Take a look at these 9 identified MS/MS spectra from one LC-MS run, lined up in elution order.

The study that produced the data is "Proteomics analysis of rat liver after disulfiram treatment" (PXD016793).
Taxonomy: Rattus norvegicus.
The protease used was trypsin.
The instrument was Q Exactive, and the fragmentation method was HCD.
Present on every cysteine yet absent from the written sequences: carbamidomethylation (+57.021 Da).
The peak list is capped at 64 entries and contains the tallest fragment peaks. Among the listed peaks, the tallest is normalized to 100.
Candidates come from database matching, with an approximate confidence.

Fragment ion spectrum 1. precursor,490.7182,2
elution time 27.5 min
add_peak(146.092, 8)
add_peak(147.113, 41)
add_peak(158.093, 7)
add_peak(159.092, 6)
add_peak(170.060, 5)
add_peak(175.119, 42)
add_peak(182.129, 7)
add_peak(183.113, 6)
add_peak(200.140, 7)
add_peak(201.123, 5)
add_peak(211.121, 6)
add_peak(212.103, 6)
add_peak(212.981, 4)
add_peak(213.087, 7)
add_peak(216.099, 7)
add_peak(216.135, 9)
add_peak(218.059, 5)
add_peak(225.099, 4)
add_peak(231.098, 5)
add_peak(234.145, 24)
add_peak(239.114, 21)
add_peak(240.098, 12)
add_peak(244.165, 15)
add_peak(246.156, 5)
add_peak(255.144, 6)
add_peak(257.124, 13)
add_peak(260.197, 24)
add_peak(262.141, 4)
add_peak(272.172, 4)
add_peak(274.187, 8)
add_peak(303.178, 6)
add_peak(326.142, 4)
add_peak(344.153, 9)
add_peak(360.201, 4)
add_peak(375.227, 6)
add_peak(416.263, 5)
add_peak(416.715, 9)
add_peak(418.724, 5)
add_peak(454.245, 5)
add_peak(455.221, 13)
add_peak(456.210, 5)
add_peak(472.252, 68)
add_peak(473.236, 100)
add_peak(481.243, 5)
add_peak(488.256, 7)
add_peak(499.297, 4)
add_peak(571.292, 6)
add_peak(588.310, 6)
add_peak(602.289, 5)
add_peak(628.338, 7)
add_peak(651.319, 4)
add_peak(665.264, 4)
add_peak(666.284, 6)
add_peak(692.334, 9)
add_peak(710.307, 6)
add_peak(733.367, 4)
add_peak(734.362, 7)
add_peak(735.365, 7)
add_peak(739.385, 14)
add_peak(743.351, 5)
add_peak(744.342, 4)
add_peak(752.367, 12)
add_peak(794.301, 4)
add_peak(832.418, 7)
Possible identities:
1. AGCEM(ox)LQR | probable, 90%
Theoretical neutral mass: 979.4215 Da
Neutral mass: 979.422 Da
Interpreted peaks: 158.093 y1-NH3; 175.119 y1; 303.178 y2; 416.263 y3; 499.297 y4-CH4SO; 628.338 y5-CH4SO; 692.334 y5

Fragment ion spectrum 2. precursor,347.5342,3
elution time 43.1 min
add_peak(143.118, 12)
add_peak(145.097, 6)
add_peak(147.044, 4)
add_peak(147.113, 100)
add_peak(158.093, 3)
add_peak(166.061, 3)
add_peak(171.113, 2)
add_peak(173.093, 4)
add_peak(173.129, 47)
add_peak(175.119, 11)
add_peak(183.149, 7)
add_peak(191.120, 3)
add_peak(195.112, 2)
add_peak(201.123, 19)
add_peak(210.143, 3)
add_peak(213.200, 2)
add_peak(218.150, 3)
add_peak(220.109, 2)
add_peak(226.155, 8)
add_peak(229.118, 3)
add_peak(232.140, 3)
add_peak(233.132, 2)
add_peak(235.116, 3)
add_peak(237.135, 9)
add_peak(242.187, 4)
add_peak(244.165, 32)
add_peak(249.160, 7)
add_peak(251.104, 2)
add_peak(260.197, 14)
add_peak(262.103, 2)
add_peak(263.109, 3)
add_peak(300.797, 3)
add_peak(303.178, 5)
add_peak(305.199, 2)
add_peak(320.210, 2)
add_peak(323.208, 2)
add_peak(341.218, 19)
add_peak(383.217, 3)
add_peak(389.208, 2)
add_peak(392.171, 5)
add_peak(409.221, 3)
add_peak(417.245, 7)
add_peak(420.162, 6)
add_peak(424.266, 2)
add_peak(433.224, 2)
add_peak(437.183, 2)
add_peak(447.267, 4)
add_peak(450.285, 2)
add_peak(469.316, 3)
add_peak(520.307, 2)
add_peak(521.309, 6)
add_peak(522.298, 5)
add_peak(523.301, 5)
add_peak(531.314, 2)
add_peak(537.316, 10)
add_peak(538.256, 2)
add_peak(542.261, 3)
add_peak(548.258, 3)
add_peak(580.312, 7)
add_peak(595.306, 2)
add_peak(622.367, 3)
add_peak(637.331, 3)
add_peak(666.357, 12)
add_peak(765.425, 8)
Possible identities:
1. FKVESFRK | secure, 99%
Theoretical neutral mass: 1039.5815 Da
Taxon: Rattus norvegicus
Neutral mass: 1039.581 Da
Interpreted peaks: 147.113 y1; 383.217 y6++; 447.267 y7++; 450.285 y3; 537.316 y4; 666.357 y5; 765.425 y6

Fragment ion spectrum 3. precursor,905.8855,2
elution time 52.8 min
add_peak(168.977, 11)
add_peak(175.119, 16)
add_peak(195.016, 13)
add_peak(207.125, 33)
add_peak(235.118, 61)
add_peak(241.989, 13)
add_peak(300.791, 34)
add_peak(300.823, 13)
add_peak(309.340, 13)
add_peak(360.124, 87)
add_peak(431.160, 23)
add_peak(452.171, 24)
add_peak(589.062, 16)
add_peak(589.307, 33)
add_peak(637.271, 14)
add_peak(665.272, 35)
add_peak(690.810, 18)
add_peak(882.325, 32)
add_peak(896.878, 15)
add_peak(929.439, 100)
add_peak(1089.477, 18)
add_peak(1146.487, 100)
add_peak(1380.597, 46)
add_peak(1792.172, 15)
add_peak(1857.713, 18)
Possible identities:
1. (ac)-MEGAPHGCPGADSAQAGR | probable, 90%
Theoretical neutral mass: 1809.7523 Da
Taxon: Rattus norvegicus
Neutral mass: 1809.756 Da
Interpreted peaks: 175.119 y1; 207.125 PH-CO internal; 235.118 PH internal; 360.124 b3; 431.160 b4; 452.171 PHGC internal; 589.307 y6; 665.272 b6; 690.810 y14++; 882.325 b8; 896.878 p-H2O++; 929.439 y10; 1089.477 y11; 1146.487 y12; 1380.597 y14

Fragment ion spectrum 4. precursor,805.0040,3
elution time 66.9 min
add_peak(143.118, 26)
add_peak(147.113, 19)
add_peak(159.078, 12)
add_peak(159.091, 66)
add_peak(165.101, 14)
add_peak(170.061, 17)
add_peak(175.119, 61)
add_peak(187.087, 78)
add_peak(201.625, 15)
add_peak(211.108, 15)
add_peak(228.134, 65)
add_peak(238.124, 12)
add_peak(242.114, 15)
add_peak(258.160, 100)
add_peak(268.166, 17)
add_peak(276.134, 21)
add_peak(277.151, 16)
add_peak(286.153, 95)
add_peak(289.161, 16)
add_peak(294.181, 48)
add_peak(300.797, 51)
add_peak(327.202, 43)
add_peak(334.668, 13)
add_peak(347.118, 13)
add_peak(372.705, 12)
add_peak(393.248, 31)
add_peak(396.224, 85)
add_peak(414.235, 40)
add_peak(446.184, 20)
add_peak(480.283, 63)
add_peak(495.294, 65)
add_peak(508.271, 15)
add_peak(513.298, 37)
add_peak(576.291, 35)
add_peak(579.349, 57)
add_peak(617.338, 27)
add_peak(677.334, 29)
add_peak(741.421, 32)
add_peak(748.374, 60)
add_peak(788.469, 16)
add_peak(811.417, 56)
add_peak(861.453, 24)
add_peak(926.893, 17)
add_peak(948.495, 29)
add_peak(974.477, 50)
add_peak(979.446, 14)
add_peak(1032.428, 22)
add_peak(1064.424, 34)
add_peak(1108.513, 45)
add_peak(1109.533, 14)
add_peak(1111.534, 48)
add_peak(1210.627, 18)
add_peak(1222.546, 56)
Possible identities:
1. VWCDGCYDM(ox)VHYGHSNQLR | secure, 99%
Theoretical neutral mass: 2411.9834 Da
Taxon: Rattus norvegicus
Neutral mass: 2411.990 Da
Interpreted peaks: 159.091 imm. W; 175.119 y1; 258.160 a2; 286.153 b2; 446.184 b3; 617.338 y5; 811.417 y7; 926.893 y15++; 974.477 y8; 1032.428 y17-CH4SO++; 1064.424 y17++; 1111.534 y9

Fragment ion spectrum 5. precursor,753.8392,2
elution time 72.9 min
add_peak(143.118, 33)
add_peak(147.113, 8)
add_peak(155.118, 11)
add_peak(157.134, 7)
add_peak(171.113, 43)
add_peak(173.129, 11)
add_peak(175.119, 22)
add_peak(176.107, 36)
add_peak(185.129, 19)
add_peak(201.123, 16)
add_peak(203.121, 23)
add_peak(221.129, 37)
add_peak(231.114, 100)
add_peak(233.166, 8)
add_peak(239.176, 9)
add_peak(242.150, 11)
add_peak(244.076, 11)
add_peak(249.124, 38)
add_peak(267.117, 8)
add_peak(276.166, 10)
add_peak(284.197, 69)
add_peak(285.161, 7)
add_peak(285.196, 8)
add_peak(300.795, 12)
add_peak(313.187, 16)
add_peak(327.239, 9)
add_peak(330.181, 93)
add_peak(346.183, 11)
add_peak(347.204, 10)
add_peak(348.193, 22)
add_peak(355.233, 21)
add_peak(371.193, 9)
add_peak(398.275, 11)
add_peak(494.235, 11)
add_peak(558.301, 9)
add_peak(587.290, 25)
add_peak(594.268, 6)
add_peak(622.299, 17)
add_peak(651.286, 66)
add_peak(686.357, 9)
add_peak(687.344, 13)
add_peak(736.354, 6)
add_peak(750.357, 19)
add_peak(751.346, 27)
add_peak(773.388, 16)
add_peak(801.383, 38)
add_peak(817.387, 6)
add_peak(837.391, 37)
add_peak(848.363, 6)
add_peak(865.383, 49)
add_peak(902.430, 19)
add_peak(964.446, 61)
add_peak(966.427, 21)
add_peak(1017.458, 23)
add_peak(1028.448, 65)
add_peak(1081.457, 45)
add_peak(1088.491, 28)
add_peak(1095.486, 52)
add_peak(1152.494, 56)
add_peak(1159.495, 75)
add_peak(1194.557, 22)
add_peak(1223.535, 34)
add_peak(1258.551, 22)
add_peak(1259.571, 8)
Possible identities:
1. FTVMYNEQM(ox)ATR | secure, 99%
Theoretical neutral mass: 1505.6643 Da
Neutral mass: 1505.664 Da
Interpreted peaks: 175.119 y1; 221.129 a2; 231.114 b2-H2O; 249.124 b2; 276.166 y2; 330.181 b3-H2O; 347.204 y3; 348.193 b3; 494.235 y4; 558.301 y5-CH4SO; 622.299 y5; 687.344 y6-CH4SO; 751.346 y6; 801.383 y7-CH4SO; 848.363 y7-NH3; 865.383 y7; 964.446 y8-CH4SO; 1028.448 y8; 1095.486 y9-CH4SO; 1159.495 y9; 1194.557 y10-CH4SO; 1258.551 y10
Likely also present: GILAADESVGTM(ox)GNR/2 at m/z 753.86, with 171.113 b2; 284.197 b3; 346.183 y3; 355.233 b4; 594.268 y5; 651.286 y6; 750.357 y7; 837.391 y8; 966.427 y9; 1081.457 y10; 1152.494 y11; 1223.535 y12

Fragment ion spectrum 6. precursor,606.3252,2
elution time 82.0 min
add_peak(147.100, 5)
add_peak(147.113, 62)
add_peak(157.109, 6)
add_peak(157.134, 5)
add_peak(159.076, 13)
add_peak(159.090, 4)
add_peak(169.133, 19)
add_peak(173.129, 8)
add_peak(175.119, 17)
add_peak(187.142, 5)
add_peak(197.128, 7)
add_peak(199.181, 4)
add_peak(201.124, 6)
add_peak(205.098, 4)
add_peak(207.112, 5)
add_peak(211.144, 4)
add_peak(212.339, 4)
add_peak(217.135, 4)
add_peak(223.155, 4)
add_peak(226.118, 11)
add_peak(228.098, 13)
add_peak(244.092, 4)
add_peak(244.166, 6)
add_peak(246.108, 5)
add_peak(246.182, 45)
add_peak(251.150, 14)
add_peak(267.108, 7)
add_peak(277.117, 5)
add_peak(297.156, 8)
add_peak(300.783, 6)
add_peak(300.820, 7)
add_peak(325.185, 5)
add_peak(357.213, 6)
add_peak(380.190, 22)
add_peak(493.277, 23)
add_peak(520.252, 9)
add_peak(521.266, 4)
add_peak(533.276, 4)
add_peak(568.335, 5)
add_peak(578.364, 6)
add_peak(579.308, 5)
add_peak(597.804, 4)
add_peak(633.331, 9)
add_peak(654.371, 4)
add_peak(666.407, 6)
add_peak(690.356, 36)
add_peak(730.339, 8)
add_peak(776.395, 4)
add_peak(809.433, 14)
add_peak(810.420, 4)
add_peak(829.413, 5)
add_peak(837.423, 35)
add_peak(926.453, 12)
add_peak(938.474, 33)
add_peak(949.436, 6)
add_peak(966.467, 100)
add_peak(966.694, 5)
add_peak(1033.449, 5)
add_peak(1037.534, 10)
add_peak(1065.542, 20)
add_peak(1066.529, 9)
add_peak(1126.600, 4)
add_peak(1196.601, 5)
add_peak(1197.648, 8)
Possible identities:
1. RFSELGFEVK | secure, 99%
Theoretical neutral mass: 1210.6346 Da
Taxon: Rattus norvegicus
Neutral mass: 1210.636 Da
Interpreted peaks: 147.113 y1; 205.098 GF internal; 246.182 y2; 277.117 FE internal; 357.213 y3-H2O; 520.252 b4; 533.276 b9++; 579.308 y5; 597.804 p-NH3++; 633.331 b5; 690.356 b6; 809.433 a7; 837.423 b7; 938.474 a8; 949.436 b8-NH3; 966.467 b8; 1037.534 y9-H2O; 1065.542 b9

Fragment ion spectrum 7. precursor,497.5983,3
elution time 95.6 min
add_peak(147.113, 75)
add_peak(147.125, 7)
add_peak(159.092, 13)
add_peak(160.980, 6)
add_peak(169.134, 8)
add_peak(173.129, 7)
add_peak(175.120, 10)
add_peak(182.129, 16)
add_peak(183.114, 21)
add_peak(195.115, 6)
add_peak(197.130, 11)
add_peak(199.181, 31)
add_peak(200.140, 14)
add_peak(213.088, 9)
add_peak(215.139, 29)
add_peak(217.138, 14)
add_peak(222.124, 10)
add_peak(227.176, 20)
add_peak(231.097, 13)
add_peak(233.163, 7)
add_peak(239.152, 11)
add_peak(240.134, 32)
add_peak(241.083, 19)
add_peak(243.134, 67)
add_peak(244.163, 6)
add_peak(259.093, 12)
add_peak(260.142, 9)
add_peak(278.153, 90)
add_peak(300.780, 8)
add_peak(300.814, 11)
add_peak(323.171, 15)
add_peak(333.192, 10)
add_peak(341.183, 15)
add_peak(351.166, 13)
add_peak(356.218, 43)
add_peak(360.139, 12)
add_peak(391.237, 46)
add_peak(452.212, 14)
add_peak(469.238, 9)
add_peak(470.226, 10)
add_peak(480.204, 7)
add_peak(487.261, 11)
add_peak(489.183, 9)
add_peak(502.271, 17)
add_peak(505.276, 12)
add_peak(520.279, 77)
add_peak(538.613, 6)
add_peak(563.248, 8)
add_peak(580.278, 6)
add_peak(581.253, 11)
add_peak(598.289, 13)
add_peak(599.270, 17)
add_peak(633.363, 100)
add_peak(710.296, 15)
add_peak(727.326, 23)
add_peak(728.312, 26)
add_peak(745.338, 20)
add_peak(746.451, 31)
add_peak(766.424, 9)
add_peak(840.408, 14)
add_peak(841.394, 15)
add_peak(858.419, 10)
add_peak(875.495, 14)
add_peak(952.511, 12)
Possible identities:
1. QKTEEELLEIMK | secure, 99%
Theoretical neutral mass: 1489.7698 Da
Taxon: Rattus norvegicus
Neutral mass: 1489.773 Da
Interpreted peaks: 147.113 y1; 199.181 LL-CO internal; 213.088 TE-H2O internal; 215.139 EL-CO internal; 227.176 LL internal; 231.097 TE internal; 239.152 b2-H2O; 240.134 b2-NH3; 241.083 EE-H2O internal; 243.134 EL internal; 259.093 EE internal; 260.142 y2-H2O; 278.153 y2; 341.183 b3-NH3; 356.218 ELL internal; 360.139 TEE internal; 391.237 y3; 469.238 b4-H2O; 470.226 b4-NH3; 487.261 LEIM internal; 489.183 TEEE internal; 502.271 y4-H2O; 520.279 y4; 598.289 b5-H2O; 599.270 b5-NH3; 633.363 y5; 727.326 b6-H2O; 728.312 b6-NH3; 745.338 b6; 746.451 y6; 840.408 b7-H2O; 841.394 b7-NH3; 858.419 b7; 875.495 y7

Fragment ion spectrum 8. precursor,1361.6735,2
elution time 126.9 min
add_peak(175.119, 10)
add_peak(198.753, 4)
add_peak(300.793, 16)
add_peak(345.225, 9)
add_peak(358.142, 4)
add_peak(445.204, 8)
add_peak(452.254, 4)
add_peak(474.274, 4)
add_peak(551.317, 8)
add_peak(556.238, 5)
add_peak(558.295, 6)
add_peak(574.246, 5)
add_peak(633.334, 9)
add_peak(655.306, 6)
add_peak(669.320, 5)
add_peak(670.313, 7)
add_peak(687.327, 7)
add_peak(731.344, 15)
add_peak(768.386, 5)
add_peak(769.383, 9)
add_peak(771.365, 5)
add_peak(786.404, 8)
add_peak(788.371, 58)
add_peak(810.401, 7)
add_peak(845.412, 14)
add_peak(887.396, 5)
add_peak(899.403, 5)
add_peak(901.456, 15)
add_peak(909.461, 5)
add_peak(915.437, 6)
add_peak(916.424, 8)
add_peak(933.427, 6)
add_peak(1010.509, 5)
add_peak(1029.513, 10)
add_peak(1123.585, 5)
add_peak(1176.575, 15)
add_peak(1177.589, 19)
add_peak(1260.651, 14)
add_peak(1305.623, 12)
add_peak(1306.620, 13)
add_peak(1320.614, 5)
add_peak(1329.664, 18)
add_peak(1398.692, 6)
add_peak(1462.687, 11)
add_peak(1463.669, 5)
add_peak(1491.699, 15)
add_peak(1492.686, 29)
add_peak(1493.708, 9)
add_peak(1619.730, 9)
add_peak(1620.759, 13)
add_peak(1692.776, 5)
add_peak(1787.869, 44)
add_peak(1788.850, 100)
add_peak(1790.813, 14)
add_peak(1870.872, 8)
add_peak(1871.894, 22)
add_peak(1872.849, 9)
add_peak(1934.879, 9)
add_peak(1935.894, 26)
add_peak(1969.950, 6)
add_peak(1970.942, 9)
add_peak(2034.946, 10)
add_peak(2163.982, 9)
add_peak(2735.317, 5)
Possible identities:
1. RFESIPDM(ox)LELDHLTVSGDVTFGK | probable, 90%
Theoretical neutral mass: 2721.3320 Da
Taxon: Rattus norvegicus
Neutral mass: 2721.332 Da
Interpreted peaks: 452.254 y4; 551.317 y5; 633.334 b5; 810.401 y8; 845.412 b7; 909.461 y9; 1010.509 y10; 1123.585 y11; 1260.651 y12; 1329.664 b11-H2O; 1398.692 b12-CH4SO; 1462.687 b12

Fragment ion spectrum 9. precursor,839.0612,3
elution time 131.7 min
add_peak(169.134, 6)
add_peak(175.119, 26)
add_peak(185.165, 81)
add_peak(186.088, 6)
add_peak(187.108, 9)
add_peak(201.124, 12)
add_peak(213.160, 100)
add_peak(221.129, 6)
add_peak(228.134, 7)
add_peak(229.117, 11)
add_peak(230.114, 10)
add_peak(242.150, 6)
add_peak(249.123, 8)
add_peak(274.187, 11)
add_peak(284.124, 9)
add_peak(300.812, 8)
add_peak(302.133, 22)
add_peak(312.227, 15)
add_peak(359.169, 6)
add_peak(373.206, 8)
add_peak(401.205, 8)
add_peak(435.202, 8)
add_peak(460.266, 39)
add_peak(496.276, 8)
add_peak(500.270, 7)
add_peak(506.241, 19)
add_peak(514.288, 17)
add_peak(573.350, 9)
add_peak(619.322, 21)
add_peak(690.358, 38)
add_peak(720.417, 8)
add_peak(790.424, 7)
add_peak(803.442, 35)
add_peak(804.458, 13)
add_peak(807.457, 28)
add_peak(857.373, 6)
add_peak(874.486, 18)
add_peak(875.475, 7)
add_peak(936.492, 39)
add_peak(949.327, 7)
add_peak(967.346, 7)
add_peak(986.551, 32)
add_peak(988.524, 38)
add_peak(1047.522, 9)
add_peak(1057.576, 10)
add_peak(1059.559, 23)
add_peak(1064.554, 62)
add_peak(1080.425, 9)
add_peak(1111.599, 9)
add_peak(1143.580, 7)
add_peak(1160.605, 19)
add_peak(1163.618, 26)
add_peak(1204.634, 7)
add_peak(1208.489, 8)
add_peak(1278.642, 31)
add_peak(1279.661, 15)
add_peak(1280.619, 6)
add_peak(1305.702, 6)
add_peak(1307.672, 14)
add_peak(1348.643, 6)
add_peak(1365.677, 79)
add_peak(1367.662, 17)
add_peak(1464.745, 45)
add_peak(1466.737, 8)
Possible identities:
1. EGM(ox)TKDECLQFTANALALAMER | secure, 99%
Theoretical neutral mass: 2514.1553 Da
Neutral mass: 2514.162 Da
Interpreted peaks: 175.119 y1; 435.202 y3; 506.241 y4; 619.322 y5; 690.358 y6; 803.442 y7; 874.486 y8; 949.327 b8-H2O; 967.346 b8; 988.524 y9; 1059.559 y10; 1080.425 b9; 1143.580 y11-NH3; 1160.605 y11; 1208.489 b10; 1307.672 y12
Likely also present: VIVSDVQESFIWVR/2 at m/z 838.96, with 213.160 b2; 274.187 y2; 312.227 b3; 460.266 y3; 514.288 b5; 573.350 y4; 720.417 y5; 936.492 y7; 1064.554 y8; 1163.618 y9; 1278.642 y10; 1365.677 y11; 1464.745 y12